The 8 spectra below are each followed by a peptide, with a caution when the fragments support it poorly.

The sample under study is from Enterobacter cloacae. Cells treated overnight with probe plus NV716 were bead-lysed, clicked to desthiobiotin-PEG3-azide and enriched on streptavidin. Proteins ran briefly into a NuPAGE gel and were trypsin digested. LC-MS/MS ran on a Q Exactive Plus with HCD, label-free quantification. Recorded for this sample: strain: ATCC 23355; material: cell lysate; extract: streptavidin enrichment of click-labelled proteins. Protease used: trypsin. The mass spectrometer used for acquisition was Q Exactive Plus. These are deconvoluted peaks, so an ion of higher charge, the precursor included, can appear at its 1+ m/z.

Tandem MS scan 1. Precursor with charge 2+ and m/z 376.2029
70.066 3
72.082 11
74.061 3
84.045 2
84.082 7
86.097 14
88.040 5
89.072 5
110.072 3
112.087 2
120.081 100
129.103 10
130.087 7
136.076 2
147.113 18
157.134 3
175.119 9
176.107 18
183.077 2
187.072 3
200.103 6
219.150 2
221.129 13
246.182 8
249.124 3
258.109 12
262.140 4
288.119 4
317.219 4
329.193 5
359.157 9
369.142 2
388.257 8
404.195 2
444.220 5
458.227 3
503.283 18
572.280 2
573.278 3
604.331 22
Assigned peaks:
- 147.11: y1+
- 246.18: y2+
- 317.22: y3+
- 388.26: y4+
- 503.28: y5+
- 604.33: y6+
- 249.12: b2+
- 129.10: y1-H2O+
- 130.09: y1-NH3+
- 221.13: a2+
- 187.07: internal-DA
- 258.11: internal-DAA
- 288.12: internal-TDA
- 359.16: internal-TDAA
- 72.08: immonium V
- 74.06: immonium T
- 84.08: immonium K-NH3
- 88.04: immonium D
- 120.08: immonium F
Candidates, best first:
* FTDAAVK	95%
PTMs: none

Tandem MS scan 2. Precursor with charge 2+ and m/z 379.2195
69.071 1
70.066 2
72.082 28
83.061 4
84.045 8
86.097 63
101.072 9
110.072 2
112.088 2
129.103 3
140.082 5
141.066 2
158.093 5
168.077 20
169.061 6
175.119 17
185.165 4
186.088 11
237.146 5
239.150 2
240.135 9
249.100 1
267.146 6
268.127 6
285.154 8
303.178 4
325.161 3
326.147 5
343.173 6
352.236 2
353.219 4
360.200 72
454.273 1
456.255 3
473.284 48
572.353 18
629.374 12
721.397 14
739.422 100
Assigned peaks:
- 175.12: y1+
- 303.18: y2+
- 360.20: y3+
- 473.28: y4+
- 237.15: y4++
- 572.35: y5+
- 629.37: y6+
- 186.09: b2+
- 285.15: b3+
- 343.17: y3-NH3+
- 456.26: y4-NH3+
- 168.08: b2-H2O+
- 169.06: b2-NH3+
- 267.15: b3-H2O+
- 268.13: b3-NH3+
- 101.07: a1+
- 158.09: a2+
- 72.08: immonium V
- 84.05: immonium Q-NH3
- 86.10: immonium L/I
- 112.09: immonium R-NH3
Candidates, best first:
* QGVIGQR	98%
PTMs: none | Protein match: Universal stress protein E (DM877_23615, A0A4Q2E3F2) | Residues: 62-68

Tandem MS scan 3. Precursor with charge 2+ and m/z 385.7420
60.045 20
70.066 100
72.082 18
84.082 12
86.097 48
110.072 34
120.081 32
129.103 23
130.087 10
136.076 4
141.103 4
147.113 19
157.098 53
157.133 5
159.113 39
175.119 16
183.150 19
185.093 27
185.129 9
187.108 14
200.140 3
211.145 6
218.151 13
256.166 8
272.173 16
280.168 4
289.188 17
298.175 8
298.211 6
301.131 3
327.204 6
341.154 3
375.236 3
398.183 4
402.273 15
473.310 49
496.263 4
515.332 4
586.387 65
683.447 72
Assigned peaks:
- 147.11: y1+
- 218.15: y2+
- 289.19: y3+
- 402.27: y4+
- 473.31: y5+
- 683.45: y7+
- 185.09: b2+
- 298.18: b3+
- 129.10: y1-H2O+
- 130.09: y1-NH3+
- 200.14: y2-H2O+
- 280.17: b3-H2O+
- 60.05: a1+
- 157.10: a2+
- 157.13: internal-LA-CO
- 183.15: internal-PL-CO
- 185.13: internal-LA
- 211.15: internal-PL
- 256.17: internal-ALA
- 298.21: internal-LAL
- 327.20: internal-ALAA
- 70.07: immonium P
- 84.08: immonium K-NH3
- 86.10: immonium L/I
Candidates, best first:
* SPLALAAK	99%
PTMs: none

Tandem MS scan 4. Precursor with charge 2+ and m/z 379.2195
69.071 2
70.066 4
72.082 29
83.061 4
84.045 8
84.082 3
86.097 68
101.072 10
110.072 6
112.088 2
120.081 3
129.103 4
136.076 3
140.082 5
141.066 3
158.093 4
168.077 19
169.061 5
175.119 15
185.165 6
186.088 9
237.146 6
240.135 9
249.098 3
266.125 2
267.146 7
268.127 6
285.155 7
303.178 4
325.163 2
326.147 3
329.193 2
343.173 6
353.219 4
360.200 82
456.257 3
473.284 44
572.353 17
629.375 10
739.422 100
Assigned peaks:
- 175.12: y1+
- 303.18: y2+
- 360.20: y3+
- 473.28: y4+
- 237.15: y4++
- 572.35: y5+
- 629.38: y6+
- 186.09: b2+
- 285.16: b3+
- 343.17: y3-NH3+
- 456.26: y4-NH3+
- 168.08: b2-H2O+
- 169.06: b2-NH3+
- 267.15: b3-H2O+
- 268.13: b3-NH3+
- 101.07: a1+
- 158.09: a2+
- 72.08: immonium V
- 84.05: immonium Q-NH3
- 86.10: immonium L/I
- 112.09: immonium R-NH3
Candidates, best first:
* QGVIGQR	98%
PTMs: none | Protein match: Universal stress protein E (DM877_23615, A0A4Q2E3F2) | Residues: 62-68

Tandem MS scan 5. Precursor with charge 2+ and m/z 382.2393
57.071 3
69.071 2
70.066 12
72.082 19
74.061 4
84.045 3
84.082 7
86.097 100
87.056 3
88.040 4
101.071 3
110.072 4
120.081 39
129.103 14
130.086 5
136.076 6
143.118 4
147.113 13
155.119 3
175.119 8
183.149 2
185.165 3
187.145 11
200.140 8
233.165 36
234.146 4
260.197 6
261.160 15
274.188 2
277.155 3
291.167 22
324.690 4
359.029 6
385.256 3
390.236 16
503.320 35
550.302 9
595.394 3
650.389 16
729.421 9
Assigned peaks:
- 147.11: y1+
- 234.15: y2+
- 291.17: y3+
- 390.24: y4+
- 503.32: y5+
- 650.39: y6+
- 261.16: b2+
- 129.10: y1-H2O+
- 130.09: y1-NH3+
- 233.17: a2+
- 72.08: immonium V
- 84.08: immonium K-NH3
- 86.10: immonium L/I
- 120.08: immonium F
Candidates, best first:
* LFIVGSK	98%
PTMs: none | Protein match: DNA (cytosine-5-)-methyltransferase (HWQ14_02125, A0A7H8U9X6) | Residues: 176-182

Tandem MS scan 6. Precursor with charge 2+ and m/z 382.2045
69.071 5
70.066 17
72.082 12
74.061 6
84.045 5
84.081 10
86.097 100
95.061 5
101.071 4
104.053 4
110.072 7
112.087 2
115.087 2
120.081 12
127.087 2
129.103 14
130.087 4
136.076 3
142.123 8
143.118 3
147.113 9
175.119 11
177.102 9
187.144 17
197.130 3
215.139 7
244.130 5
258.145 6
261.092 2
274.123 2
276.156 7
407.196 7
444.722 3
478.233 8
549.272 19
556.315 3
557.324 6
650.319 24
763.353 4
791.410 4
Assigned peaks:
- 147.11: y1+
- 276.16: y2+
- 407.20: y3+
- 478.23: y4+
- 549.27: y5+
- 650.32: y6+
- 215.14: b2+
- 129.10: y1-H2O+
- 130.09: y1-NH3+
- 258.15: y2-H2O+
- 197.13: b2-H2O+
- 187.14: a2+
- 244.13: internal-TAA
- 261.09: internal-ME
- 274.12: internal-AAM
- 74.06: immonium T
- 84.05: immonium E-H2O
- 84.08: immonium K-NH3
- 86.10: immonium L/I
- 104.05: immonium M
Candidates, best first:
* ITAAMEK	98%
PTMs: none | Protein match: ATP synthase subunit delta (atpH, A0A0A6GNG8) | Residues: 125-131

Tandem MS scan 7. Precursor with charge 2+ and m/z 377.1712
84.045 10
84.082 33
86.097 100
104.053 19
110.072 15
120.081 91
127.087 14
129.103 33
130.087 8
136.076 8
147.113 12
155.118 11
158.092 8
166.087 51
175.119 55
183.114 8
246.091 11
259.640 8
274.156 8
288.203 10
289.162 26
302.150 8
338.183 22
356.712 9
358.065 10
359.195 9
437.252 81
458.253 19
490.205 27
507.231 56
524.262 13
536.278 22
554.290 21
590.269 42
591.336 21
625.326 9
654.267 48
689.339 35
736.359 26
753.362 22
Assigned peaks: none
Candidates, best first: no peptide assigned

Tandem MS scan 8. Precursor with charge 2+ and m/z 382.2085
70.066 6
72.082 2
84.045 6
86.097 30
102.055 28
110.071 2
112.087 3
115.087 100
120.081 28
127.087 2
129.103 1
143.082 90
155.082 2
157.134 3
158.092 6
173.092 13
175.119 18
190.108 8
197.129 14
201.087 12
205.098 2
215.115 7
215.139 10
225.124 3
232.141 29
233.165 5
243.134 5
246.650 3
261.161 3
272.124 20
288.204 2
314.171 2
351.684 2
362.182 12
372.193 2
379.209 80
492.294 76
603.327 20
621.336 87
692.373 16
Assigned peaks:
- 175.12: y1+
- 232.14: y2+
- 379.21: y3+
- 492.29: y4+
- 246.65: y4++
- 621.34: y5+
- 692.37: y6+
- 143.08: b2+
- 272.12: b3+
- 158.09: y1-NH3+
- 215.12: y2-NH3+
- 362.18: y3-NH3+
- 603.33: y5-H2O+
- 115.09: a2+
- 173.09: internal-AE-CO
- 201.09: internal-AE
- 205.10: internal-FG
- 215.14: internal-EI-CO
- 225.12: internal-EI-H2O
- 233.17: internal-IF-CO
- 243.13: internal-EI
- 261.16: internal-IF
- 314.17: internal-AEI
- 84.05: immonium E-H2O
- 86.10: immonium L/I
- 102.06: immonium E
- 112.09: immonium R-NH3
- 120.08: immonium F
Candidates, best first:
* AAEIFGR	98%
PTMs: none